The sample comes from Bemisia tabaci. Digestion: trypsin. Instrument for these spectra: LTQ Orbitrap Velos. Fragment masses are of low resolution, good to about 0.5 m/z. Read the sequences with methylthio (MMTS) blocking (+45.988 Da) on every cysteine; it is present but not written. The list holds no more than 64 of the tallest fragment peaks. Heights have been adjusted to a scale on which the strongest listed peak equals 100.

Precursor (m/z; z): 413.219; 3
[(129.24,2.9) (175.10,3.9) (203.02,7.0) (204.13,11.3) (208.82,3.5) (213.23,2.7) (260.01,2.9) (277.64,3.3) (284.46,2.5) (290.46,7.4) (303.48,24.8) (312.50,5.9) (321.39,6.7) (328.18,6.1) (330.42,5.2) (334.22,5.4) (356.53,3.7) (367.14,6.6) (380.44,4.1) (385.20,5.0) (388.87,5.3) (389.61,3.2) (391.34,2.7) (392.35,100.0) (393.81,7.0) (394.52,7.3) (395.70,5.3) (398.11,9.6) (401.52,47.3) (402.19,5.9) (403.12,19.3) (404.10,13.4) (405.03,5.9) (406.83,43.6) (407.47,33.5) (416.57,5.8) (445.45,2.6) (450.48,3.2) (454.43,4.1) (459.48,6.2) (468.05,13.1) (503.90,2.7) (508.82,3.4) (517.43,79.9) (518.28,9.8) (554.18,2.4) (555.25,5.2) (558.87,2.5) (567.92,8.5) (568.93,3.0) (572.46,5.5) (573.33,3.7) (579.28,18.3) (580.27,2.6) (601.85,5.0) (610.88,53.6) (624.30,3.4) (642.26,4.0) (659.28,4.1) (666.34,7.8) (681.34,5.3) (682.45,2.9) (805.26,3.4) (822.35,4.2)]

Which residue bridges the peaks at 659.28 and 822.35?
The gap amounts to 163.07; the matching residue is tyrosine (Y) at residue mass 163.06.

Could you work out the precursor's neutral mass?
First m/z − 1.00728, then × 3: 1236.635 Da.

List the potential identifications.
  QKADESYLVGK - 99%

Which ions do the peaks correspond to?
- y2+, 204.13
- b3+, 328.18
- y7++, 398.11
- b7-NH3++ or b7-H2O++, 403.12
- precursor-H2O+++, 407.47
- b8++, 468.05
- b9++, 517.43
- y5+, 579.28
- y5+ 13C, 580.27
- b6+, 659.28
- y6+, 666.34
- b7+, 822.35

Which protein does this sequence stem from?
Pyruvate carboxylase (BEMITA_LOCUS11534, A0A7S5HG27), residues 78 to 88.